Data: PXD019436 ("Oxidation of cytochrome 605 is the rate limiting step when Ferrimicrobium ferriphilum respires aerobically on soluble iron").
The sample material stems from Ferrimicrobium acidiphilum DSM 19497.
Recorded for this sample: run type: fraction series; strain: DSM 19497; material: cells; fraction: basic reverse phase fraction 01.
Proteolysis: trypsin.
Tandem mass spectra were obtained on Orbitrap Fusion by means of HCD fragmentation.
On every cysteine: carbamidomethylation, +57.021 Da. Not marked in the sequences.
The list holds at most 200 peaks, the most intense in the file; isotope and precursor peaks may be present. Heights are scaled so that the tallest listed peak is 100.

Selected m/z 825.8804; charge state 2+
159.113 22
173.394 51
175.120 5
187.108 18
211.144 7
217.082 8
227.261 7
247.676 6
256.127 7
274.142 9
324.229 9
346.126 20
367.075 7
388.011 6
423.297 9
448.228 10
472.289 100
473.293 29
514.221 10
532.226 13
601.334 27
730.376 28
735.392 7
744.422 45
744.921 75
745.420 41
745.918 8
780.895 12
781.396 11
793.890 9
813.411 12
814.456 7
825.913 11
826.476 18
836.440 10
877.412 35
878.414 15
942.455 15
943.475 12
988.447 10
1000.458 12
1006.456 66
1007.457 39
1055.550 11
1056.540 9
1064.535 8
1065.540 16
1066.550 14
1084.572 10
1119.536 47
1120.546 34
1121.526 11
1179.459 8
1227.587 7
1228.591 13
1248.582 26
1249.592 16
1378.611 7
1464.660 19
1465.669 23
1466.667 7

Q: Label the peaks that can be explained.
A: [(175.120, "y1"), (472.289, "y4"), (601.334, "y5"), (730.376, "y6"), (877.412, "y7"), (1006.456, "y8"), (1119.536, "y9"), (1248.582, "y10"), (1464.660, "y12"), (187.108, "b2"), (274.142, "b3"), (532.226, "b5"), (813.411, "y7-CH4SO"), (942.455, "y8-CH4SO"), (988.447, "y8-H2O"), (256.127, "b3-H2O"), (514.221, "b5-H2O"), (159.113, "a2"), (217.082, "int(SE)"), (346.126, "int(SEE)"), (473.293, "y4 isotope"), (878.414, "y7 isotope"), (1007.457, "y8 isotope"), (1120.546, "y9 isotope"), (1249.592, "y10 isotope"), (1465.669, "y12 isotope"), (1466.667, "y12 2nd isotope")]

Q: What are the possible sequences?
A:
1) SVSEELEM(+15.99)EEPSLR | very strong, 99%